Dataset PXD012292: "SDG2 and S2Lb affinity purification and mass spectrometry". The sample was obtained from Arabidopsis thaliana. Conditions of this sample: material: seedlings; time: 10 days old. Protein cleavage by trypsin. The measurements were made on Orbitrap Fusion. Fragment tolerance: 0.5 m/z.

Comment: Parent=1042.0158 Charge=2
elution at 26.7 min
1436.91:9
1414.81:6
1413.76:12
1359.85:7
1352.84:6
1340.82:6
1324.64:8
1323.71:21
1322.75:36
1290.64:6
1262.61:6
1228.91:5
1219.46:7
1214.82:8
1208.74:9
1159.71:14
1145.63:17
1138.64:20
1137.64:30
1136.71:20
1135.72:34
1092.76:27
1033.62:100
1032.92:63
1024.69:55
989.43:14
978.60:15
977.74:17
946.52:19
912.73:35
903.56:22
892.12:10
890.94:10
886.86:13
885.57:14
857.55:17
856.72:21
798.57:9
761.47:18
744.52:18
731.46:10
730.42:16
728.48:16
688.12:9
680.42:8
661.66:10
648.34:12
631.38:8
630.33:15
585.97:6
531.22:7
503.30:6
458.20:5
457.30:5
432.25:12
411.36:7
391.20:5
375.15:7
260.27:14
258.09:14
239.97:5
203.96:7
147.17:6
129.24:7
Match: EQINYINAHATSTHAGDIK, secure
Mods: none
Elemental formula: C89H139N27O31
Monoisotopic mass: 2082.0130 Da
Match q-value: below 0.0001
Neutral mass: 2082.017 Da
Ion assignments:
129.24: y(1)-H2O
147.17: y(1)
258.09: b(2)
260.27: y(2)
375.15: y(3)
432.25: y(4)
457.30: a(4)
503.30: y(5)
630.33: b(5)-H2O
648.34: b(5)
744.52: b(6)-NH3
761.47: b(6)
912.73: b(17)^2
946.52: b(8)
977.74: y(18)^2
1032.92: parent-H2O^2
1137.64: y(11)
1138.64: y(11) iso1
1208.74: y(12)
1322.75: y(13)
1323.71: y(13) iso1